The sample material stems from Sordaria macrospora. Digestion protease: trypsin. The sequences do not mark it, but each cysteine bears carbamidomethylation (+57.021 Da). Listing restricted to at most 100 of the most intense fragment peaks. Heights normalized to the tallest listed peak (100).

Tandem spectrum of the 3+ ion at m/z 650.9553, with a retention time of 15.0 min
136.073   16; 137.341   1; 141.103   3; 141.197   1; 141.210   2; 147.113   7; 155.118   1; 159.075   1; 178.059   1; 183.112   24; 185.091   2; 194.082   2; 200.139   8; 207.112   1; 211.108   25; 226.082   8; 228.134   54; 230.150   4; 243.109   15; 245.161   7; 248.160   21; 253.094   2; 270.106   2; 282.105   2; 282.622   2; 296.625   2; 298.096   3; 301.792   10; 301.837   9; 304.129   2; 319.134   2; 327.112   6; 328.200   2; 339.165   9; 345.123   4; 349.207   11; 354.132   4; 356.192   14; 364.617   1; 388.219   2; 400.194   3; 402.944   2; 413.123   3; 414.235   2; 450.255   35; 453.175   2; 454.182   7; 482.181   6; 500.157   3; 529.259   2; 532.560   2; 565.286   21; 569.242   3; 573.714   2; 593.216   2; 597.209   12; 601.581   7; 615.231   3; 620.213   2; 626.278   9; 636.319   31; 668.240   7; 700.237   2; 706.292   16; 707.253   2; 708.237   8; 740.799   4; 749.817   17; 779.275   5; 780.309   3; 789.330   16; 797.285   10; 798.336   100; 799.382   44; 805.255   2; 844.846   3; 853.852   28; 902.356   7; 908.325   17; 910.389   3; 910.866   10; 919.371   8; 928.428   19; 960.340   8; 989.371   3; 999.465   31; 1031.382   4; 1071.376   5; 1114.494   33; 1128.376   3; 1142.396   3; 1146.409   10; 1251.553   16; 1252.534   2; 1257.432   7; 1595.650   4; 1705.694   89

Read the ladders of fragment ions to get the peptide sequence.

Neutral mass 1949.844 Da (precursor m/z 650.9553, 3+).

Take water plus a proton (19.018) as the start and read the y series from the C-terminus:
y1 147.113: +128.095 = K
y2 248.160: +101.047 = T
y3 349.207: +101.047 = T
y4 450.255: +101.048 = T
y5 565.286: +115.031 = D
y6 636.319: +71.033 = A
y7 799.382: +163.063 = Y
y8 928.428: +129.046 = E
y9 999.465: +71.037 = A
y10 1114.494: +115.029 = D
y11 1251.553: +137.059 = H
y ion 1595.650: +344.097 = an unassigned stretch
Subtracting the last y ion from MH+: 355.20 = an unassigned stretch

b series (read from the N-terminus; start 1.007, a proton):
b2 228.134: +227.127 = tentatively A + R, or L/I + N, or Q + V, order unknown
b3 356.192: +128.058 = Q

Putting the steps together: (227.127 Da)Q(344.097 Da)HDAEYADTTTK. This is not a full sequence.

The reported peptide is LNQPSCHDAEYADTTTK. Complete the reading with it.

LN accounts for the 227.127 gap (calc. 227.127).
PSC(cam) accounts for the 344.097 gap (calc. 344.115).
Total: 1949.843 Da calculated, 1949.844 Da from the precursor.

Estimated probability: 99%
Assignments:
ion	m/z
imm(Y)	136.073
y1	147.113
internal PS	185.091
a2	200.139
b2-17	211.108
b2	228.134
y2-18	230.150
internal NQ	243.109
y2	248.160
internal HD	253.094
internal CH	298.096
internal PSC-18	327.112
a3	328.200
b3-17	339.165
internal PSC	345.123
y3	349.207
b3	356.192
y7^2	400.194
internal CHD	413.123
y4	450.255
internal HDAE	453.175
internal PSCH	482.181
internal SCHD	500.157
y14^3	532.560
y5	565.286
internal PSCHD	597.209
y11^2	626.278
y6	636.319
internal PSCHDA	668.240
y12^2	706.292
y13-18^2	740.799
y13^2	749.817
y14-18^2	789.330
y14^2	798.336
y7	799.382
y15-17^2	853.852
y16-18^2	910.389
y16-17^2	910.866
y16^2	919.371
y8	928.428
y9	999.465
y10	1114.494
y11	1251.553
y14	1595.650
y15-18	1705.694